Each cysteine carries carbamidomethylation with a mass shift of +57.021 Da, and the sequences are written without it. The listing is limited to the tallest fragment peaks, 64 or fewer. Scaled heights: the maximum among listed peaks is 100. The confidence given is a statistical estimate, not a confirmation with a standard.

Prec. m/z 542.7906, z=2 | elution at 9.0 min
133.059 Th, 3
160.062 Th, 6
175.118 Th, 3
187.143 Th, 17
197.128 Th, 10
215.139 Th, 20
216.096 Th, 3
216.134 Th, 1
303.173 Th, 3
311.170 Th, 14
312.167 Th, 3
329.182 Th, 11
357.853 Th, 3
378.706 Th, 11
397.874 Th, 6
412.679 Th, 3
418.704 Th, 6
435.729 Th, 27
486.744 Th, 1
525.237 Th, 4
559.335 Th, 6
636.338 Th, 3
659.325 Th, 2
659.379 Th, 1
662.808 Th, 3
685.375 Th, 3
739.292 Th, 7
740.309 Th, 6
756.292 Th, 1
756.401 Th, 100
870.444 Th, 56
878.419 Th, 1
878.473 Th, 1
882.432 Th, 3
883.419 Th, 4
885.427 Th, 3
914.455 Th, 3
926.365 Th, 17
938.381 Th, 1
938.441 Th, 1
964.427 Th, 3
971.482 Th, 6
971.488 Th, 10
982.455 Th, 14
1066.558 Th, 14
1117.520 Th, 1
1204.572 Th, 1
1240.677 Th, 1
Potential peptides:
- LTNPDQIQR: firm, 99%
Modifications: none | Chemical formula: C45H77N15O16
Labelled peaks:
756.401 → y6+
870.444 → y7+
435.729 → y7++
215.139 → b2+
187.143 → a2+
311.170 → b3-H2O+
329.182 → b3+
378.706 → y6++
971.488 → y8+
197.128 → b2-H2O+
175.118 → y1+
216.096 → int TN
303.173 → y2+

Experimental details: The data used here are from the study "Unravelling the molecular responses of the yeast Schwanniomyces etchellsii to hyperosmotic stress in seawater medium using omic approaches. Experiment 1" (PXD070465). Schwanniomyces etchellsii was grown in freshwater-based (YPD) or seawater-based (SW-YPD) medium and sampled at different growth stages. Proteomes were compared to find molecular features behind its halotolerance. Recorded for this sample: organism: Schwanniomyces etchellsii; strain: CECT 11406; material: yeast cells. The protease here was trypsin. Source instrument: TripleTOF 6600+.